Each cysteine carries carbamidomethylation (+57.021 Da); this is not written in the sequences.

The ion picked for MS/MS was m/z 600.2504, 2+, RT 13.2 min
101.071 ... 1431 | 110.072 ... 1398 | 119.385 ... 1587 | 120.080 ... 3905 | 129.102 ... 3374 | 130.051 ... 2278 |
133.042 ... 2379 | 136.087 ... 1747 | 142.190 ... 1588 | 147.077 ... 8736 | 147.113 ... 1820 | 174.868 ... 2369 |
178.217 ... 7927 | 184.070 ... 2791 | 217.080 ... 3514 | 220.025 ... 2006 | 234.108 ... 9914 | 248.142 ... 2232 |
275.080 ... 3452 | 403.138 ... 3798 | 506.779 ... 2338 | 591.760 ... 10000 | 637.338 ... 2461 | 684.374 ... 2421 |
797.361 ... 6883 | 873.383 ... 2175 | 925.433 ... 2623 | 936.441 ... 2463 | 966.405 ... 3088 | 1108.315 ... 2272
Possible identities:
#1 CNQCGKAFSQ, almost certain, 99%
Monoisotopic mass: 1198.4859 Da; Observed mass: 1198.486 Da; Specificity: one end was not made by the enzyme
What each peak is: imm Q 101.071, imm F 120.080, y1-NH3 130.051, a1 133.042, y1 147.077, y2-NH3 217.080, y2 234.108, b2 275.080, b3 403.138, y6 637.338, y7 797.361, y8 925.433, b8 966.405

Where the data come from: How were the spectra acquired? On Orbitrap Fusion ETD, using HCD. Sample: chemically synthesised peptides.